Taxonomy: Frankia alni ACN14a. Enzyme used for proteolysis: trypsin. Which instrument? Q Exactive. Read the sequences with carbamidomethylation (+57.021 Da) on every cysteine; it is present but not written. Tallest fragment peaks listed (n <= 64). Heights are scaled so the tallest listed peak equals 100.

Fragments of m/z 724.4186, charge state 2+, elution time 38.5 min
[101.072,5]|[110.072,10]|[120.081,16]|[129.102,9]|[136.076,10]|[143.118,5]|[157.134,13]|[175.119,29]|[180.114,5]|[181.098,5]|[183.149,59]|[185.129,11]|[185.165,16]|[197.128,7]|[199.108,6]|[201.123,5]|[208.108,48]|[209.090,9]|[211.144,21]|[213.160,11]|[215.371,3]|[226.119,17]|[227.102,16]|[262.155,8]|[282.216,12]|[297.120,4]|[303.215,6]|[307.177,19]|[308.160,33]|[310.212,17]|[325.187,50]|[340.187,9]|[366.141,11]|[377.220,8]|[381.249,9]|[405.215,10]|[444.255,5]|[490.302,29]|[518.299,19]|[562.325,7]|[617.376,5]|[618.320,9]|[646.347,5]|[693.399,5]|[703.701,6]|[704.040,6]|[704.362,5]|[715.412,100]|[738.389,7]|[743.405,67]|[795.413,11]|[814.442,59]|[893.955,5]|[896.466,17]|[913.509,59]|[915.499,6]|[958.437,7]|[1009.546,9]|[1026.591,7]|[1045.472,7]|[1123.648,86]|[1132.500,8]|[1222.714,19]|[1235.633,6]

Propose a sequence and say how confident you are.
QPVPIVAPTTPTAR (confidence 0.99)

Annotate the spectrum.
101.072  a1
175.119  y1
181.098  int PT-H2O
183.149  int PI-CO
197.128  int PV
199.108  int PT
208.108  b2-H2O
209.090  b2-NH3
211.144  int PI
226.119  b2
307.177  b3-H2O
308.160  b3-NH3
325.187  b3
381.249  int PIVA
405.215  b4-NH3
444.255  y4
518.299  b5-NH3
562.325  y11++
646.347  y6
715.412  precursor-H2O++
743.405  y7
814.442  y8
913.509  y9
1026.591  y10
1123.648  y11
1222.714  y12
Another precursor seems to contribute: IVPELTGPNSPAPR [z=2] - b2 213.160, b3 310.212, y7 738.389, y8 795.413, y10 1009.546, y12 1235.633